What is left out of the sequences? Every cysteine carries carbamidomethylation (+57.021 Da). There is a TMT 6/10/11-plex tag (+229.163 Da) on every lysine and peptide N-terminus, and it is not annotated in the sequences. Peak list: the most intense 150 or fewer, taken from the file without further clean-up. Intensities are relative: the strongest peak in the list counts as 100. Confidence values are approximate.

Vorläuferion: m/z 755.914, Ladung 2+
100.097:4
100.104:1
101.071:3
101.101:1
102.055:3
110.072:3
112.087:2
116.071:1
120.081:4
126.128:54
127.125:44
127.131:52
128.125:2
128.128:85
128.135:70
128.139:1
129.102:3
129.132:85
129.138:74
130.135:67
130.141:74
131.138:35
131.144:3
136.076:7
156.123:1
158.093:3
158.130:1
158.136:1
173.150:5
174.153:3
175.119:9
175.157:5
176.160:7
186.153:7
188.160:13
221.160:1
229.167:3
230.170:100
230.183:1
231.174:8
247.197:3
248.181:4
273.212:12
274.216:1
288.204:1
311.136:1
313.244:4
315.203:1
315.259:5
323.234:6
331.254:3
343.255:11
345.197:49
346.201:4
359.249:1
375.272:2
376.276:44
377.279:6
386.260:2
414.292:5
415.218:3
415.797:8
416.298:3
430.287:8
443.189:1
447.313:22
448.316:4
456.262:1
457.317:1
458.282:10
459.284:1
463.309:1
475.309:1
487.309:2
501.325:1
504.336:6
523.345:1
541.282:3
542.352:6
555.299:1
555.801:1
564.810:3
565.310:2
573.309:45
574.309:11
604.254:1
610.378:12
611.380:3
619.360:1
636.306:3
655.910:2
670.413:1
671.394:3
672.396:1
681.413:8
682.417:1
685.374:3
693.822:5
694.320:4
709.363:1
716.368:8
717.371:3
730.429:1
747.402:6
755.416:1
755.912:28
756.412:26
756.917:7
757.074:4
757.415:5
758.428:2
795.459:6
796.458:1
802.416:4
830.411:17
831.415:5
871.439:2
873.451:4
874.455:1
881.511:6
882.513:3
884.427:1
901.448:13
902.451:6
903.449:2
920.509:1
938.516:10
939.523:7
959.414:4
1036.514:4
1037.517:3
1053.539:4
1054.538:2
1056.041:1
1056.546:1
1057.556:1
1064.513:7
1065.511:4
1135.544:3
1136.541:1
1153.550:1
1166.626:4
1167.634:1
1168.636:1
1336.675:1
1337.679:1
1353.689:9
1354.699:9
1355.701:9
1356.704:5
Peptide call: DIDE(me)NAYAK (0.90)
Chemical formula: C61[13C]8H109N13[15N]2O22
Intensity explained: 81%
Cleavages seen: 8 of 8
Taxon: Mus musculus
Measured neutral mass: 1509.813 Da
Stretches of unproven order: none
Peak annotations:
376.276: y1
447.313: y2
610.378: y3
681.413: y4
795.459: y5
938.516: y6
1053.539: y7
1166.626: y8
345.197: b1
458.282: b2
573.309: b3
716.368: b4
830.411: b5
901.448: b6
1064.513: b7
1135.544: b8
359.249: y1-NH3
920.509: y6-H2O
1036.514: y7-NH3
555.299: b3-H2O
884.427: b6-NH3
430.287: a2
802.416: a5
873.451: a6
747.402: parent-NH3^2+
755.912: parent^2+
136.076: immonium Y
230.170: intact tag
126.128: tag reporter
127.125: tag reporter
127.131: tag reporter
128.125: tag reporter
128.128: tag reporter
128.135: tag reporter
128.139: tag reporter
129.132: tag reporter
129.138: tag reporter
130.135: tag reporter
130.141: tag reporter
131.138: tag reporter
131.144: tag reporter
231.174: intact tag iso1
346.201: b1 iso1
377.279: y1 iso1
448.316: y2 iso1
459.284: b2 iso1
574.309: b3 iso1
611.380: y3 iso1
682.417: y4 iso1
717.371: b4 iso1
756.412: parent^2+ iso1
756.917: parent^2+ iso2
757.415: parent^2+ iso3
796.458: y5 iso1
831.415: b5 iso1
874.455: a6 iso1
902.451: b6 iso1
903.449: b6 iso2
939.523: y6 iso1
1037.517: y7-NH3 iso1
1054.538: y7 iso1
1065.511: b7 iso1
1136.541: b8 iso1
1167.634: y8 iso1
1168.636: y8 iso2

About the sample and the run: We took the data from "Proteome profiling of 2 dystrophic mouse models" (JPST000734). The material is from Mus musculus. The sample: strain: C57BL/6 background; material: tibialis anterior muscle; health: mixed: healthy and Duchenne muscular dystrophy models; multiplexed genotypes: wild type, mdx, mdx52 (3 mice each); fraction: IEF fraction 22. The enzyme used for digestion was trypsin. MS instrument: Q Exactive | fragmentation: HCD.